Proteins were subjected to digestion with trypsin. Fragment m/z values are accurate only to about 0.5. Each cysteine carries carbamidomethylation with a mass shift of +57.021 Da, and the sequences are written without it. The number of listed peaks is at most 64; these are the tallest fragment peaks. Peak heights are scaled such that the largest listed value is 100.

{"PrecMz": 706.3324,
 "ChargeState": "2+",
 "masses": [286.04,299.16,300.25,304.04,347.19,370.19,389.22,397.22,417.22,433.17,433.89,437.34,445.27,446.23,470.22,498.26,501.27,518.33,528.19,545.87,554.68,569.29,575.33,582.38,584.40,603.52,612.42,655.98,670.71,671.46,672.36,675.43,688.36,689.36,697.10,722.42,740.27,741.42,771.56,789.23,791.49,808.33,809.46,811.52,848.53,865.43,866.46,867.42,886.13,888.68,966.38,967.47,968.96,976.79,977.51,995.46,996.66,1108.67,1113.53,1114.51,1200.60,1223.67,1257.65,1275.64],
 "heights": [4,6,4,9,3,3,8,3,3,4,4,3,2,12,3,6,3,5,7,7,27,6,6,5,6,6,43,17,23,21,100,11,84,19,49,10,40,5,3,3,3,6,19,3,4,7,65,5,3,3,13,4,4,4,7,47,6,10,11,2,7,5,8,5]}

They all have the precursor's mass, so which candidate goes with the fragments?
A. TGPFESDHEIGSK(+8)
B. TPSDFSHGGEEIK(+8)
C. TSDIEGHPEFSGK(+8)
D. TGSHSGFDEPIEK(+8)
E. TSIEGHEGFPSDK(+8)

C - TSDIEGHPEFSGK(+8). b and y ions that find a matching peak: 5 for A, 7 for B, 24 for C, 5 for D and 6 for E.

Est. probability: 99%
Fragment annotation:
672.36: y6+
866.46: y8+
697.10: prec-H2O++
995.46: y9+
612.42: y11++
740.27: b7+
554.68: y10++
809.46: y7+
655.98: y12++
966.38: b9+
446.23: y4+
1113.53: b10+
1108.67: y10+
722.42: b7-H2O+
304.04: b3+
389.22: a4+
1257.65: b12+
977.51: y9-H2O+
1200.60: b11+
528.19: b5-H2O+
299.16: y3+
498.26: y9++
575.33: y5+
518.33: a5+
1223.67: y11+
741.42: b7+ 13C
867.42: y8+ 13C
286.04: b3-H2O+
848.53: y8-H2O+
967.47: b9+ 13C
433.89: y8++
791.49: y7-H2O+
417.22: b4+
1114.51: b10+ 13C